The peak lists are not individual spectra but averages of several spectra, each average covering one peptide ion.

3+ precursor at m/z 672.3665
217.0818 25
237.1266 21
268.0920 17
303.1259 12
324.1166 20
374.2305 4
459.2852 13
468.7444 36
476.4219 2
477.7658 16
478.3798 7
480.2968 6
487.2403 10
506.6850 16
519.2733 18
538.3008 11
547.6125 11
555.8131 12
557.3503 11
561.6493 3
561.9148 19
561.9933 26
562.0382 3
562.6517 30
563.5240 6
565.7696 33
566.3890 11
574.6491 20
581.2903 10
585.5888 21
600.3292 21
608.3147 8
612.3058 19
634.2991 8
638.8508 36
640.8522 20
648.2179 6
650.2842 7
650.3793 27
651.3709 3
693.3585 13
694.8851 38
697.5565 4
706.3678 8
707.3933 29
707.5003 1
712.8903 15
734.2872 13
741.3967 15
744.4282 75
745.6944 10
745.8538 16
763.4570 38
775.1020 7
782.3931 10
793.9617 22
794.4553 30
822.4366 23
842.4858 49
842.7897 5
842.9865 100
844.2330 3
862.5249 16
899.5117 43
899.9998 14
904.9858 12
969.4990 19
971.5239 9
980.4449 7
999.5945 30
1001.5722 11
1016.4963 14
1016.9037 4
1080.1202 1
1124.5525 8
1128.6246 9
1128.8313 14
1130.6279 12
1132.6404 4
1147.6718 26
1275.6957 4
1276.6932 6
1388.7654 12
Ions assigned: y(12) 2+ 744.4282 | y(14) 2+ 842.4858 | y(6) 763.4570 | y(11) 2+ 694.8851 | y(8) 999.5945 | y(13) 2+ 13C 794.4553 | y(5) 650.3793 | y(14) 3+ 561.9933 | b(2) 217.0818 | y(13) 2+ 793.9617 | y(15) 3+ 600.3292 | y(7) 862.5249 | b(9) 1016.4963 | y(15) 2+ 899.9998 | internal VVLF 459.2852 | y(9)-H2O 2+ 555.8131 | y(11) 1388.7654 | y(9) 1128.6246 | y(10) 13C 1276.6932 | y(10) 1275.6957 | y(3) 374.2305
Assignment: SEN[+0.9840]PVVLFEHVLLYNLK - almost certain
Explained intensity: 35%
Cleavages seen: 12 of 16

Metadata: Sample: Zea mays. Fragmentation: CID.